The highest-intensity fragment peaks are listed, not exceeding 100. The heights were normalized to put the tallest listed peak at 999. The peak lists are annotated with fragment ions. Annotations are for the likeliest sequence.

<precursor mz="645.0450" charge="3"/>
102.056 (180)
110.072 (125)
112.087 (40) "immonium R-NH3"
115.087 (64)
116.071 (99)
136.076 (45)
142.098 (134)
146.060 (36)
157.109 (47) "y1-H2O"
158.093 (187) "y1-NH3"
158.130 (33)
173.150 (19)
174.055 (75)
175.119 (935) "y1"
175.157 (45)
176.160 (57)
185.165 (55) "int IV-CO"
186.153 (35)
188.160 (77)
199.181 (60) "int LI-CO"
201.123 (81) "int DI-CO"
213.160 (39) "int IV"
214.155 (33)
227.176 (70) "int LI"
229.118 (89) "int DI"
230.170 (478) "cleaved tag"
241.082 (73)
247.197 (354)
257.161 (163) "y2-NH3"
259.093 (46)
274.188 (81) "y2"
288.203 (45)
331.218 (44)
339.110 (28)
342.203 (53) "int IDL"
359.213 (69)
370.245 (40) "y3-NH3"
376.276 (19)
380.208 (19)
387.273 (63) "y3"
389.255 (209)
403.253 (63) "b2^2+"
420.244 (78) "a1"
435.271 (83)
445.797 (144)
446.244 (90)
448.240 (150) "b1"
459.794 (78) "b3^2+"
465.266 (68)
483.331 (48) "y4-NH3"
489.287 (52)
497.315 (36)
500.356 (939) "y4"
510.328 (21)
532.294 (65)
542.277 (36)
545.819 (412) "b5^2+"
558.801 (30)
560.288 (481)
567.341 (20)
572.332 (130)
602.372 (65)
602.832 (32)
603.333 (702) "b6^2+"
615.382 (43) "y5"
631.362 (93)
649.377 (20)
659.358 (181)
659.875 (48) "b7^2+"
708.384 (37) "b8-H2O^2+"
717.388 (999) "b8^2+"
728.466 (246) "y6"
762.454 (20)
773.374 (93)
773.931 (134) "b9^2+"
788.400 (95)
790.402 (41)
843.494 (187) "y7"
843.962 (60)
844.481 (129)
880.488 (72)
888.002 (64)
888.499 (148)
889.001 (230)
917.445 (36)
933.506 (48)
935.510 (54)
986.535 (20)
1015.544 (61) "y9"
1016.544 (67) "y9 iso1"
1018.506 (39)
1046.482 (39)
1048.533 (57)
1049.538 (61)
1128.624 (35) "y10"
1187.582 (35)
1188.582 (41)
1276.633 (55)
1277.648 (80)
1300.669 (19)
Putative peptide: [+229.1629]-W[+31.9898]K[+229.1629]LGDDIDLIVR
ID confidence: 0.90
Alternatives: none
Mods: a TMT 6/10/11-plex tag on the N-terminus, dioxidation on W1 and a TMT 6/10/11-plex tag on K2
Chemical formula: C82[13C]8H147N19[15N]2O25
Calculated mass: 1932.1086 Da
Mass error: +2.4 ppm
Bond coverage: 10 of 11
Protein: Eukaryotic translation initiation factor 3 subunit D (Eif3d, O70194)
Residues: 363-374
Order taken from the database: G4-D5

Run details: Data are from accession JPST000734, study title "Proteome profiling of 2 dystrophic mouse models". Species of origin: Mus musculus. Recorded for this sample: strain: C57BL/6 background; material: tibialis anterior muscle; health: mixed: healthy and Duchenne muscular dystrophy models; time: 16 weeks of age; multiplexed genotypes: wild type, mdx, mdx52 (3 mice each); fraction: IEF fraction 46. The sample was digested using trypsin. Which instrument and fragmentation? Q Exactive and HCD.